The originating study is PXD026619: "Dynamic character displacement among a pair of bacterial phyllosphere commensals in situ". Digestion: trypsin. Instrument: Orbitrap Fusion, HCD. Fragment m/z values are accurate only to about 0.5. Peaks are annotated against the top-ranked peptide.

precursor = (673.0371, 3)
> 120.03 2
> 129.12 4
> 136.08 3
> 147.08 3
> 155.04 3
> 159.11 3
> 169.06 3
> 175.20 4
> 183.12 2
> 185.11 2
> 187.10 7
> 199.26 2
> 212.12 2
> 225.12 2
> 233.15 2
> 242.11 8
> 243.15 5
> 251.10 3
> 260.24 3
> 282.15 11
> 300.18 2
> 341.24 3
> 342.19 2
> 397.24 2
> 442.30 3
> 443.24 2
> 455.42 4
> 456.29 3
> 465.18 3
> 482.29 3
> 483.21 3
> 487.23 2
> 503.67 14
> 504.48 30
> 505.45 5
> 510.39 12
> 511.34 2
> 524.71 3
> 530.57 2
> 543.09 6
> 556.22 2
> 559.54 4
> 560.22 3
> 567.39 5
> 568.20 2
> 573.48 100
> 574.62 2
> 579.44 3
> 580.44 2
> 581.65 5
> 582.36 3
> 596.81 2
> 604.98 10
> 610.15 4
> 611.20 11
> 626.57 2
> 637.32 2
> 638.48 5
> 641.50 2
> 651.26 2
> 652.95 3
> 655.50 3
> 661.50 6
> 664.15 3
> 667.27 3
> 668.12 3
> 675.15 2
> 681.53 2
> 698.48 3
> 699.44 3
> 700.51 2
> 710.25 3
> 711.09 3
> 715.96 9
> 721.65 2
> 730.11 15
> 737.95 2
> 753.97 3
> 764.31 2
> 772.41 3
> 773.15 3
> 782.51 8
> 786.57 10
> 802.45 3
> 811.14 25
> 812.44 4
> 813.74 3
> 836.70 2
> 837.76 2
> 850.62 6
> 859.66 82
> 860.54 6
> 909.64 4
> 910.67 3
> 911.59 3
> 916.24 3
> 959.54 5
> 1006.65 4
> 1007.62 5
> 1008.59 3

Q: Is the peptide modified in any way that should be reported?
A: The answer is yes: carbamidomethylation on C7.

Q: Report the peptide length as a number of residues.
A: 19 residues in total.

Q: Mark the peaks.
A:
147.08  y1
260.24  y2
510.39  y4
782.51  y14^2
859.66  y16^2
573.48  y16^3
611.20  y17^3
187.10  b2
300.18  b3
242.11  y2-H2O
282.15  b3-H2O
811.14  y15^2 or b16^2

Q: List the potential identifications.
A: VSLPGGC[+57.0215]AIGNRPIDLHLK
Confidence: 0.99

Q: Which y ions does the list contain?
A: y1, y2, y4, y14, y16 and y17.

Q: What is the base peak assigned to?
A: At m/z 573.48: y16^3, corresponding to the last 16 residues (PGGCAIGNRPIDLHLK), charge 3+.

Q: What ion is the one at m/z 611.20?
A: m/z 611.20 is due to y17^3, that is, the last 17 residues (LPGGCAIGNRPIDLHLK), charge 3+.